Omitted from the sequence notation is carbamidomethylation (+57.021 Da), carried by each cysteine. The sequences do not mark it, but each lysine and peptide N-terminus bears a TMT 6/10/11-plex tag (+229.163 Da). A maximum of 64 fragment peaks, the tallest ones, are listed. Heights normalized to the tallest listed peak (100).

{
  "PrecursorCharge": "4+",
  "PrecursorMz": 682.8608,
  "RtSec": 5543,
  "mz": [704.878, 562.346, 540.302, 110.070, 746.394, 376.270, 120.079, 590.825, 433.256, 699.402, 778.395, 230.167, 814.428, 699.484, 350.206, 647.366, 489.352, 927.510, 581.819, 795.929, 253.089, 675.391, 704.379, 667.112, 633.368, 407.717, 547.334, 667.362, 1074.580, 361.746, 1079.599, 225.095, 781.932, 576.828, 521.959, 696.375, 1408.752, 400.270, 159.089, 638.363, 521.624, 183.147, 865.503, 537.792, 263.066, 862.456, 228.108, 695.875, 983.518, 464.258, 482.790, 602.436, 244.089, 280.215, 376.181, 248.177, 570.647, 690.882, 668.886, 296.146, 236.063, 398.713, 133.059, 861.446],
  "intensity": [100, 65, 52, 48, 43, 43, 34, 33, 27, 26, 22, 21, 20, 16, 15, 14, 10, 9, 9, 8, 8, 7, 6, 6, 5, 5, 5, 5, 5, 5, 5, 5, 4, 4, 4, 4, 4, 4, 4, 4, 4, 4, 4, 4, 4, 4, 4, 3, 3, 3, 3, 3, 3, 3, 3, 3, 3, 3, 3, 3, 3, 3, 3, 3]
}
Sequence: KYDVDTLDM[+15.9949]VFLDHWK 99%
Error: -15.0 ppm
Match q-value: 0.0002
Organism: Mus musculus
Ions assigned: 110.070 is Imm-H; 120.079 is Imm-F; 159.089 is Imm-W; 225.095 is int. DH-CO; 230.167 is intact tag; 253.089 is int. DH; 263.066 is int. DM[+15.9949]; 350.206 is y3++; 376.181 is int. FLD; 376.270 is y1; 398.713 is y4-H2O++; 407.717 is y4++; 433.256 is b3++; 464.258 is y5++; 482.790 is b4++; 537.792 is y6++; 540.302 is b5++; 562.346 is y2; 581.819 is b6-H2O++; 590.825 is b6++; 638.363 is b7-H2O++; 647.366 is b7++; 695.875 is b8-H2O++; 696.375 is b8-H2O++ isotope; 699.402 is y3; 704.878 is b8++; 778.395 is b9++; 814.428 is y4; 865.503 is b3; 927.510 is y5; 1074.580 is y6; 1079.599 is b5; 1408.752 is b8

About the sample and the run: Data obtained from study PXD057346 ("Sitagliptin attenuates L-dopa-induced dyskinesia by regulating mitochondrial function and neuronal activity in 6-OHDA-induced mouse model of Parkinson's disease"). In terms of species, the sample is from Mus musculus. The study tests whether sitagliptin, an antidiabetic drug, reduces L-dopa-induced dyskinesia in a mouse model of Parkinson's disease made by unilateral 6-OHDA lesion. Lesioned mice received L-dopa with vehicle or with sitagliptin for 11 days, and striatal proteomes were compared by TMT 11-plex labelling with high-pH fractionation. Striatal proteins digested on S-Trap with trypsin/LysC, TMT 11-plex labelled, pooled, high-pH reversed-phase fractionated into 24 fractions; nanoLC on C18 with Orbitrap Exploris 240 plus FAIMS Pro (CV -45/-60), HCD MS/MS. The digestion used trypsin. The measurements used Orbitrap Exploris 240 as the mass spectrometer and HCD for fragmentation.